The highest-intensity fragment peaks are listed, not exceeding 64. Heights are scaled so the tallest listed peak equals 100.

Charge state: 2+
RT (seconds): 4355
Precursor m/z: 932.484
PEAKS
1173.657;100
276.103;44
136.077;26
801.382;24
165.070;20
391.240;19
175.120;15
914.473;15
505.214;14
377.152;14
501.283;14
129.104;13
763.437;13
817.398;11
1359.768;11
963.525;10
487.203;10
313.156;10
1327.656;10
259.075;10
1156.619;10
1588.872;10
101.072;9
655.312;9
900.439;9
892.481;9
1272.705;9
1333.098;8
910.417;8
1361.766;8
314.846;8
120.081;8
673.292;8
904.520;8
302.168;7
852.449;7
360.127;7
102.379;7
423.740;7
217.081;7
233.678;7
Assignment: M(+15.99)QTQSVPLAEFNEILK, probability 0.99
Calculated monoisotopic mass: 1862.9448 Da | Share of listed intensity explained: 54% | From protein: Ribonuclease Z (TRZ1, P36159) | Organism: Saccharomyces cerevisiae | Order taken from the database: M1-Q2, P7-L8, F11-K16
Matched peaks:
ion	m/z
imm Q	101.07
imm F	120.08
y1-18	129.10
b2-17	259.08
b2	276.10
b3-17	360.13
b3	377.15
b4-18	487.20
b4	505.21
b6-18	673.29
y6	763.44
y7	892.48
y8	963.53
y10-17	1156.62
y10	1173.66
y11	1272.71
y12	1359.77
y14	1588.87

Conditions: Sample source (organism): Saccharomyces cerevisiae. Conditions of this sample: material: mitochondria; genotype: fmp40 deletion; method: Orbitrap Exploris 480, DDA positive mode. The enzyme used for digestion was trypsin. Frag. method: HCD.